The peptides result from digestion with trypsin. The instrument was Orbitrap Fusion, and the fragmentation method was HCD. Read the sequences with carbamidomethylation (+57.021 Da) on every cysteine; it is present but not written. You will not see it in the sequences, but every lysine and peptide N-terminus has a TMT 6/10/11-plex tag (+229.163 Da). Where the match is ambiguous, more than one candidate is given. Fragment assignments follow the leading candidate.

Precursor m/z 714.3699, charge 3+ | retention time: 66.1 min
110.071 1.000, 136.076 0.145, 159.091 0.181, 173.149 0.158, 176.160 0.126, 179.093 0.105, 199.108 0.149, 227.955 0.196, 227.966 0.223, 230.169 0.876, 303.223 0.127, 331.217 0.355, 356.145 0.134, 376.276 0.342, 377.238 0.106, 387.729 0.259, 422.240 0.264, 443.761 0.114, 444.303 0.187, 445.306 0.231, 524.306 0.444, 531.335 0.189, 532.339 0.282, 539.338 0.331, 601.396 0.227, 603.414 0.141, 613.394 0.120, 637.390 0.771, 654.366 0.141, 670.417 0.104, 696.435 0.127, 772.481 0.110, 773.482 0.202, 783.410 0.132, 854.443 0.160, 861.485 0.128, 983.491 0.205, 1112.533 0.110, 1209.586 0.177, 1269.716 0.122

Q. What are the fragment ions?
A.
110.071  immonium H
136.076  immonium Y
230.169  cleaved tag
356.145  int PEE
376.276  y1
377.238  b1
387.729  b4++
422.240  b5-H2O++
524.306  b2
539.338  y2
637.390  b3
654.366  y3
783.410  y4
854.443  y5
861.485  b5
983.491  y6
1112.533  y7
1209.586  y8

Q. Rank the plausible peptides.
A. {"FFIHSAPEEAEDYK": 0.99}

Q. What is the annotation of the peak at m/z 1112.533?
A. Assignment for m/z 1112.533: y7, i.e. the last 7 residues (EEAEDYK), charge 1+.

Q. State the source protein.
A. RT04435p (TwdlV, Q9VMZ8), residues 83 to 96.

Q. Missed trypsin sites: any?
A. Zero missed sites.

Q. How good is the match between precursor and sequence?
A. The calculated m/z is 714.3700, so the error is -0.2 ppm.